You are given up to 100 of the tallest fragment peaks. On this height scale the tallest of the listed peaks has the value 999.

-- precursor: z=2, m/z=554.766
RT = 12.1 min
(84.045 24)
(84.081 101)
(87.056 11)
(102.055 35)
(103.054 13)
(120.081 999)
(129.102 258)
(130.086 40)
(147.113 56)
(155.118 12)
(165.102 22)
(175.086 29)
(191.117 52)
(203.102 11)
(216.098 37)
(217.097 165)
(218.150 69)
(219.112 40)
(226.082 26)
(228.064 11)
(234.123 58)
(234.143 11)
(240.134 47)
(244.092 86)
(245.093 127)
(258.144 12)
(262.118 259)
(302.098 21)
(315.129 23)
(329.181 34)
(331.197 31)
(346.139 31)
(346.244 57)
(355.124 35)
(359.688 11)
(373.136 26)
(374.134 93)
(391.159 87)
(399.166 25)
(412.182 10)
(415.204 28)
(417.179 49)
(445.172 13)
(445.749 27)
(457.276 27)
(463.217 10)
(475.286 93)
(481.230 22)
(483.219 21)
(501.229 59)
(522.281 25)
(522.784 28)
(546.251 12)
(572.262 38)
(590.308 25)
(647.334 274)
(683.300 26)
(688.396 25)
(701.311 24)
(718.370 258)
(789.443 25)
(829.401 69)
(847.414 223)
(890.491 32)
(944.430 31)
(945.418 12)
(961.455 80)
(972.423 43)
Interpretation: FNEAGDEKAK
Match probability: 99%
Monoisotopic mass: 1107.5197 Da | Explained intensity: 80% | Bond coverage: 9 of 9 | Precursor neutral mass: 1107.517 Da | Residues the ladder does not order: none
Fragment matches: imm(E-H2O) = 84.045; imm(K-NH3) = 84.081; imm(N) = 87.056; imm(E) = 102.055; imm(F) = 120.081; y1-H2O = 129.102; y1-NH3 = 130.086; y1 = 147.113; int. NE-CO = 216.098; y2 = 218.150; int. NE-H2O = 226.082; a2 = 234.123; int. EK-H2O = 240.134; int. NE = 244.092; b2-NH3 = 245.093; int. EK = 258.144; b2 = 262.118; int. GDE = 302.098; int. NEA = 315.129; int. EKA = 329.181; y3 = 346.244; y7++ = 359.688; int. EAGD = 373.136; b3-NH3 = 374.134; b3 = 391.159; y8-H2O++ = 415.204; b4-NH3 = 445.172; y4-H2O = 457.276; y4 = 475.286; y9++ = 481.230; p-NH3++ = 546.251; y5 = 590.308; y6 = 647.334; y7 = 718.370; y8-H2O = 829.401; y8 = 847.414; y9-NH3 = 944.430; y9 = 961.455

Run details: The biological source of the sample is Mytilus edulis. Sample details: material: digestive gland mitochondria; extract: phosphoprotein enrichment; treatment: hypoxia-reoxygenation (10 min anoxia, 15 min reoxygenation). Digestion of the proteins employed trypsin. The peptides were measured on Q Exactive.